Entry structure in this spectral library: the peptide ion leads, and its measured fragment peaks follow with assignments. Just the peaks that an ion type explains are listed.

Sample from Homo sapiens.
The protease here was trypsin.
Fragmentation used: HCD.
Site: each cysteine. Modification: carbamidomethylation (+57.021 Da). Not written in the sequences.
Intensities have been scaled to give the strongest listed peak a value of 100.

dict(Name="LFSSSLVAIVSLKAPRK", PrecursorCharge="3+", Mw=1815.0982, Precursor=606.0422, moz=[120.082, 129.104, 147.114, 171.114, 201.125, 233.167, 235.109, 244.095, 261.162, 262.106, 284.199, 348.196, 371.232, 375.191, 400.269, 449.799, 471.308, 506.342, 541.861, 591.395, 599.404, 647.938, 691.455, 712.490, 734.971, 769.486, 769.969, 778.486, 799.521, 843.017, 852.023, 898.591, 1011.677, 1082.714, 1181.784], I=[72, 6, 4, 6, 7, 100, 4, 10, 30, 5, 5, 6, 5, 10, 14, 4, 27, 4, 16, 17, 18, 9, 13, 10, 18, 5, 5, 89, 39, 5, 17, 42, 25, 47, 16], ion=["Imm-F", "y1-H2O", "y1", "internal VA", "internal SL", "a2", "internal FS", "internal SSS-H2O", "b2", "internal SSS", "internal LVA", "b3", "internal SLVA", "internal SSSL", "y3", "y8^2", "y4", "y9^2", "y10^2", "y11^2", "y5", "y12^2", "y13^2", "y6", "y14^2", "y15-H2O^2", "y15-NH3^2", "y15^2", "y7", "y16-H2O^2", "y16^2", "y8", "y9", "y10", "y11"])
Estimated confidence: very strong, 99%

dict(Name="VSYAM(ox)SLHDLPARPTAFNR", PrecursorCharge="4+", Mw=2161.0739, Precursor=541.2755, moz=[110.071, 136.076, 159.113, 175.119, 187.107, 207.113, 223.107, 235.107, 251.102, 322.139, 465.577, 465.915, 506.773, 507.267, 515.283, 532.288, 571.825, 581.298, 604.977, 605.310, 629.339, 659.332, 688.341, 697.866, 698.368, 705.369, 754.410, 797.925, 839.443, 871.444, 874.958, 906.960], I=[12, 80, 51, 18, 28, 22, 62, 13, 71, 15, 15, 19, 12, 13, 45, 13, 100, 47, 73, 93, 52, 63, 90, 87, 93, 30, 43, 91, 49, 26, 27, 22], ion=["Imm-H", "Imm-Y", "a2", "y1", "b2", "internal YA-CO", "internal SY-CO", "internal YA", "internal SY", "internal SYA", "y12^3", "y12^3 isotope", "y9-NH3^2", "y4", "y9^2", "y14^3", "y10^2", "y15^3", "y16^3", "y16^3 isotope", "y11^2", "y17^3", "y18^3", "y12^2", "y12^2 isotope", "y6", "y13^2", "y14^2", "y15-CH4SO^2", "y15^2", "y16-CH4SO^2", "y16^2"])
Estimated confidence: very strong, 99%

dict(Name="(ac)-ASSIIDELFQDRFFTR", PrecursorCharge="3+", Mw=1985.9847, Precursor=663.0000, moz=[120.081, 173.092, 173.128, 175.118, 183.076, 201.087, 201.124, 229.120, 270.108, 288.120, 358.164, 363.706, 383.196, 401.204, 558.788, 615.324, 679.846, 726.408, 737.359, 793.901, 850.446, 893.960, 937.477, 1099.543], I=[11, 16, 10, 6, 15, 13, 6, 3, 31, 9, 4, 8, 7, 2, 4, 8, 21, 5, 62, 100, 25, 62, 23, 5], ion=["Imm-F", "a2", "internal SI-CO", "y1", "b2-H2O", "b2", "internal SI", "internal ID", "b3-H2O", "b3", "internal IDE", "y5^2", "b4-H2O", "b4", "y8^2", "y9^2", "y10^2", "y5", "y11^2", "y12^2", "y13^2", "y14^2", "y15^2", "y8-NH3"])
Estimated confidence: very strong, 99%

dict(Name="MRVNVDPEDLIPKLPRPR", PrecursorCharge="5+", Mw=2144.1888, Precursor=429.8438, moz=[104.053, 185.091, 199.107, 201.122, 213.086, 214.117, 215.101, 226.154, 227.101, 229.118, 245.075, 251.131, 271.120, 288.147, 288.523, 339.237, 342.128, 375.242, 383.753, 387.215, 432.280, 455.211, 457.155, 473.261, 477.618, 484.227, 488.823, 501.257, 508.297, 515.959, 525.324, 545.362, 572.328, 600.325, 602.876, 621.375, 638.409, 658.395, 658.889, 667.398, 715.350, 846.522, 863.550, 1056.465], I=[7, 5, 19, 4, 3, 3, 6, 7, 12, 4, 5, 5, 10, 9, 7, 4, 21, 3, 5, 4, 100, 10, 5, 6, 68, 4, 14, 67, 5, 6, 9, 11, 11, 17, 42, 3, 5, 5, 8, 38, 16, 3, 15, 3], ion=["Imm-M", "internal DP-CO", "internal PE-CO", "internal DL-CO", "internal DP", "internal VN", "internal VD", "internal PK", "internal PE", "internal DL", "internal ED", "b4^2", "b2-NH3", "b2", "y7^3", "internal IPK", "internal DPE", "y6-NH3^2", "y6^2", "b3", "y7^2", "internal PEDL", "internal DPED", "a4", "y12^3", "b4-NH3", "y8^2", "b4", "y4-NH3", "y13^3", "y4", "y9^2", "a5", "b5", "y10^2", "y5-NH3", "y5", "y11-H2O^2", "y11-NH3^2", "y11^2", "b6", "y7-NH3", "y7", "b9"])
Estimated confidence: very strong, 99%

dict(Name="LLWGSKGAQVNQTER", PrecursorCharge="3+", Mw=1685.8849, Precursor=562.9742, moz=[159.093, 175.120, 199.182, 227.177, 405.211, 533.270, 557.293, 565.803, 609.321, 637.828, 647.314, 722.349, 730.870, 746.383, 787.415, 874.445, 1002.501], I=[25, 8, 57, 22, 6, 7, 7, 10, 6, 39, 21, 10, 100, 7, 12, 10, 28], ion=["Imm-W", "y1", "a2", "b2", "y3", "y4", "prec-NH3^3", "y10^2", "y11^2", "y12^2", "y5", "y13-NH3^2", "y13^2", "y6", "y14^2", "y7", "y9"])
Estimated confidence: very strong, 99%

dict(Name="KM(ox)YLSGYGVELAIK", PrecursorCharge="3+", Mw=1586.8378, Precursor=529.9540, moz=[129.103, 130.087, 136.076, 147.113, 260.198, 286.139, 314.170, 331.234, 439.203, 444.318, 555.352, 573.362, 632.340, 639.312, 672.428, 678.324, 696.339, 729.452, 852.421, 859.400, 898.409], I=[41, 13, 100, 31, 17, 6, 9, 11, 6, 17, 6, 41, 12, 10, 13, 7, 35, 67, 5, 5, 4], ion=["y1-H2O", "y1-NH3", "Imm-Y", "y1", "y2", "internal GVE", "internal ELA", "y3", "b3", "y4", "y5-H2O", "y5", "b6-CH4SO", "b5", "y6", "b6-H2O", "b6", "y7", "b8-CH4SO", "b7", "b8-H2O"])
Estimated confidence: very strong, 99%